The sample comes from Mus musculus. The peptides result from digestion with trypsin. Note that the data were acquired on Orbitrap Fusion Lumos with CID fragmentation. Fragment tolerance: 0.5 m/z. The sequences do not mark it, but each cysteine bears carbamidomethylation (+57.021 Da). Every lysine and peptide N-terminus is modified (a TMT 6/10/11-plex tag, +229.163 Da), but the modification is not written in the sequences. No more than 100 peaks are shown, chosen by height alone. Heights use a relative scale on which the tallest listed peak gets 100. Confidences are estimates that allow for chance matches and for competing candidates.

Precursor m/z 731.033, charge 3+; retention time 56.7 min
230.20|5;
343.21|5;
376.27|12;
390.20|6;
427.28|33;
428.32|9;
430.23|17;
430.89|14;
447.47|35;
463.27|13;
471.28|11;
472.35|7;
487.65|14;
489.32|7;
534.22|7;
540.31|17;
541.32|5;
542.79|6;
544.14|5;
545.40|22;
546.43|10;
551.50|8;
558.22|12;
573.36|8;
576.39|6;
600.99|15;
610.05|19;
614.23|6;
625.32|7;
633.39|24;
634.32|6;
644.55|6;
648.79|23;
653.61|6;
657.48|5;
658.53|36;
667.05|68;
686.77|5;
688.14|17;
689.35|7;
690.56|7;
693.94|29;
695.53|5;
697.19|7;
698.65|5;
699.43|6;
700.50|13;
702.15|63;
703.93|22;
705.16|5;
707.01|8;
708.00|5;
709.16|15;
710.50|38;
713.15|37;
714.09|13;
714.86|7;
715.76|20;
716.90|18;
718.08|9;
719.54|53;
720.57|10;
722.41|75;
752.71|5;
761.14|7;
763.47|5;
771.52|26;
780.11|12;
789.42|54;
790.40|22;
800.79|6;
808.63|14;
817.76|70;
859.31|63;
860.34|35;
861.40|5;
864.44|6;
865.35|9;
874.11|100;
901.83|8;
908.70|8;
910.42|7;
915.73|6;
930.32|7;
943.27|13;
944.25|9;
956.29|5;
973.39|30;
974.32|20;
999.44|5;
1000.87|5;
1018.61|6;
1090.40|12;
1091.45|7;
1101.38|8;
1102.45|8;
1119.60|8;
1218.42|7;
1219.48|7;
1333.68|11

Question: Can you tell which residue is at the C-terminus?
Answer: Arginine, written R.

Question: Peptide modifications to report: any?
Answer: None to report.

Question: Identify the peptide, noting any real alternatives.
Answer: MIVDTPGFQNPEWGGSAR - confident, 99%

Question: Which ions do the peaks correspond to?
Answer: 390.20: y4 | 447.47: y5 +G | 633.39: y6 +W | 859.31: y8 +PE | 973.39: y9 +N | 487.65: y9 2+ | 1101.38: y10 +Q | 551.50: y10 2+ | 702.15: y13 2+ +PGF | 573.36: b3 +MIV | 789.42: b5 +DT | 1090.40: b8 +PGF | 610.05: b9 2+ +Q | 667.05: b10 2+ +N | 715.76: b11 2+ +P | 780.11: b12 2+ +E | 600.99: b9-H2O 2+ | 545.40: a3 | 430.23: y5-NH3 or y8 2+ | 634.32: y6 isotope | 790.40: b5 isotope | 860.34: y8 isotope | 974.32: y9 isotope | 1091.45: b8 isotope

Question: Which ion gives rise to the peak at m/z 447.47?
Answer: Assignment for m/z 447.47: y5, i.e. the last 5 residues (GGSAR), charge 1+.

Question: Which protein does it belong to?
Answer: Unconventional myosin-XVIIIa (Myo18a, Q9JMH9), residues 784 to 801.

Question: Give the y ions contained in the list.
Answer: y4, y5, y6, y8, y9, y10 and y13.